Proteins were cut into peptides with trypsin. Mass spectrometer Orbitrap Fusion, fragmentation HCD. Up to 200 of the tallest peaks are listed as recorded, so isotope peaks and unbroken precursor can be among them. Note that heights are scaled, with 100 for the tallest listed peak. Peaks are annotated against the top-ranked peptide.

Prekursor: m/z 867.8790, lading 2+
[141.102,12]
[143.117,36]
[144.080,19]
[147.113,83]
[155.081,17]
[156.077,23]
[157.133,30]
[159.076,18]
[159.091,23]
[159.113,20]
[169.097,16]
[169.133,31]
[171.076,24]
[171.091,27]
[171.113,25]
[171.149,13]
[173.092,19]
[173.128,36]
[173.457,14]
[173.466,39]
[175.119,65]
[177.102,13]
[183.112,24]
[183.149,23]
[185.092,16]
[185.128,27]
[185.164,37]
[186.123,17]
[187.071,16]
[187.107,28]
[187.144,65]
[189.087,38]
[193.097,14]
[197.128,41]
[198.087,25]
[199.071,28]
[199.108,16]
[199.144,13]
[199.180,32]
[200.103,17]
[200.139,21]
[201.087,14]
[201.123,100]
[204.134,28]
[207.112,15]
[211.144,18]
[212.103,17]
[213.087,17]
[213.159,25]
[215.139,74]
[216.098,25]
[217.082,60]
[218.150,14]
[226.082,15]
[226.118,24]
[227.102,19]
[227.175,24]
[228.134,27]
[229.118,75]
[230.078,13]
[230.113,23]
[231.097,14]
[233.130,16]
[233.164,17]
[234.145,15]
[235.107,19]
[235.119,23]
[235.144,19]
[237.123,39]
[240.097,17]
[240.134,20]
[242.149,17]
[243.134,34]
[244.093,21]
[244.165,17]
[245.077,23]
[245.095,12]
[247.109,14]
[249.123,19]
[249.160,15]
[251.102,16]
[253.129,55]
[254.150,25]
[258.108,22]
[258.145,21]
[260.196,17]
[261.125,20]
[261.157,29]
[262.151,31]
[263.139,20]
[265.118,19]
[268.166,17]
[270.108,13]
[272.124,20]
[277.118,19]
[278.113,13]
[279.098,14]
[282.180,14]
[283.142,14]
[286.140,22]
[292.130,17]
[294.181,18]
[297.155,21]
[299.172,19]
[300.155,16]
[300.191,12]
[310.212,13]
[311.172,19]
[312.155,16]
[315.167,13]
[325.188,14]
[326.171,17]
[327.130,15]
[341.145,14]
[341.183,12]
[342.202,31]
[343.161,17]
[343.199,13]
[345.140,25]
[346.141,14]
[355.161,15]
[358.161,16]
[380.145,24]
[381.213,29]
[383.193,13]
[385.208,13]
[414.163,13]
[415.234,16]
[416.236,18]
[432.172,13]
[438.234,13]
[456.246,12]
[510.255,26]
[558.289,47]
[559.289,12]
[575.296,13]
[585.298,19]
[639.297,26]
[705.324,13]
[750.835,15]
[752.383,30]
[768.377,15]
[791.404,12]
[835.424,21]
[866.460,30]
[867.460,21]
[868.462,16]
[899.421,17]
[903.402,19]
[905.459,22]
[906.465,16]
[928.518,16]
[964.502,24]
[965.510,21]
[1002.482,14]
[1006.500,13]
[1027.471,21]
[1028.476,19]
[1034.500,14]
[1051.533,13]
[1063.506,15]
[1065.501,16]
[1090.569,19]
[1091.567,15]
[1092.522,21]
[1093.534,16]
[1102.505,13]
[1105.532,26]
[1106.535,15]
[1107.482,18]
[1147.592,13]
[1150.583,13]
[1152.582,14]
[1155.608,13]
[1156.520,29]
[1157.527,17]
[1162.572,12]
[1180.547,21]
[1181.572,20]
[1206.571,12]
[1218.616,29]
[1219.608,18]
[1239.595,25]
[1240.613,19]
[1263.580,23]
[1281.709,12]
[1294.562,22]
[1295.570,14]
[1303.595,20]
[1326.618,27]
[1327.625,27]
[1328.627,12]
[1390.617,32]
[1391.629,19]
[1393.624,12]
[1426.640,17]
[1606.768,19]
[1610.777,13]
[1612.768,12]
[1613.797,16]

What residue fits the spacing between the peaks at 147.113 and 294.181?
Subtraction gives 147.068, which matches the residue mass of phenylalanine (F) (147.068).

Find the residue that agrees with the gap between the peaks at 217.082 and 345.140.
Here the gap is 128.058, a match for glutamine (Q) with its residue mass of 128.059.

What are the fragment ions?
147.113  y1
189.087  a2
199.071  b2-18
217.082  b2
294.181  y2
327.130  b3-18
345.140  b3
381.213  y3
414.163  b4-18
432.172  b4
510.255  y4
639.297  y5
750.835  y12-18^2
752.383  y6
835.424  y7-64
899.421  y7
1027.471  y8
1028.476  y8 isotope
1092.522  y9-64
1093.534  y9-64 isotope
1156.520  y9
1157.527  y9 isotope
1239.595  y10-64
1303.595  y10
1326.618  y11-64
1327.625  y11-64 isotope
1328.627  y11-64 2nd isotope
1390.617  y11
1391.629  y11 isotope

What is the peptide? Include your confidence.
  SEQSFEQM[+15.9949]LEESFK (prob. 99%)

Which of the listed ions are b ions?
b2, b3 and b4.

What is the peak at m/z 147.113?
The ion y1 accounts for m/z 147.113: the last residue (K), charge 1+.